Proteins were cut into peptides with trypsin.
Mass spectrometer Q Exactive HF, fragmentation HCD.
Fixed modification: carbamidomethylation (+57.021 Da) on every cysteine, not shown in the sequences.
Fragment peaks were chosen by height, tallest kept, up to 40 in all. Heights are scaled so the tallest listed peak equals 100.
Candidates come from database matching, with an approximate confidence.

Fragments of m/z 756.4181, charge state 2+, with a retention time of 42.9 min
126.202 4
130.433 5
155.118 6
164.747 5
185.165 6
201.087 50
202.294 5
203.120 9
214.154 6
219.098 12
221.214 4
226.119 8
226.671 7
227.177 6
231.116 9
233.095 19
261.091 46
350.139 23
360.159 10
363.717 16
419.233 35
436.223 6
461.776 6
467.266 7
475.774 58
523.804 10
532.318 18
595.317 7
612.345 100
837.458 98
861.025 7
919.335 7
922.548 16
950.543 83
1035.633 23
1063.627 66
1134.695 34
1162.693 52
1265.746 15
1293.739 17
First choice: RLLNDPQLLVMEA
Confidence: 99%
Could also be: none found
Mods: none; Molecular formula: C66H114N18O20S; Explained intensity: 90%
Ions assigned: 219.10 = y2, 350.14 = y3, 612.35 = b5, 837.46 = b7, 419.23 = b7++, 950.54 = b8, 475.77 = b8++, 1063.63 = b9, 532.32 = b9++, 1162.69 = b10, 1293.74 = b11, 201.09 = y2-H2O, 595.32 = b5-NH3, 467.27 = b8-NH3++, 523.80 = b9-NH3++, 922.55 = a8, 1035.63 = a9, 1134.70 = a10, 1265.75 = a11, 203.12 = int VM-CO, 226.12 = int PQ, 227.18 = int LL, 231.12 = int VM, 233.10 = int ME-CO, 261.09 = int ME, 360.16 = int VME